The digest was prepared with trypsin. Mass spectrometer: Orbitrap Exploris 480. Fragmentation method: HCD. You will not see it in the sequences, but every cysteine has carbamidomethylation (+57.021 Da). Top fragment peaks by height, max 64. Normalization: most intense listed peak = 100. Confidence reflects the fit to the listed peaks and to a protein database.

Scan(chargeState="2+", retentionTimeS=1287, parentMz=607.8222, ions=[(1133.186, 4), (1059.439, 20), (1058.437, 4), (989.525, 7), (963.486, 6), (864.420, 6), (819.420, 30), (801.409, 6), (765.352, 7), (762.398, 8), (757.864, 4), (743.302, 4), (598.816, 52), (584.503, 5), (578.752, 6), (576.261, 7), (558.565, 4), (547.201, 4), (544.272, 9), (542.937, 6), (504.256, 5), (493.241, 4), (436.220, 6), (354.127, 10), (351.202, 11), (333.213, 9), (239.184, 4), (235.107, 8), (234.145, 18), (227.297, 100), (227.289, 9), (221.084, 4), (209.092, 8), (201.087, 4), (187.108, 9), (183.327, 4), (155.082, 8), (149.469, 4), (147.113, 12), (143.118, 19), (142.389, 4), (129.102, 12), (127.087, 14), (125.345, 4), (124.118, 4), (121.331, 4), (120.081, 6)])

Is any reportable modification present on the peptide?
Nope.

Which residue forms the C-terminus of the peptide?
Lysine (K)

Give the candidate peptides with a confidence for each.
* QPGLGSQDVVSK - confident, 99%

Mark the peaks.
  147.11 y1
  234.15 y2
  333.21 y3
  762.40 y7
  819.42 y8
  989.53 y10
  129.10 y1-H2O
  801.41 y8-H2O
  209.09 b2-NH3
  436.22 b5-NH3
  765.35 b8-H2O
  864.42 b9-H2O
  963.49 b10-H2O
  598.82 precursor-H2O²⁺

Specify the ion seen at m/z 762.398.
m/z 762.398 represents y7, namely the last 7 residues (SQDVVSK), charge 1+.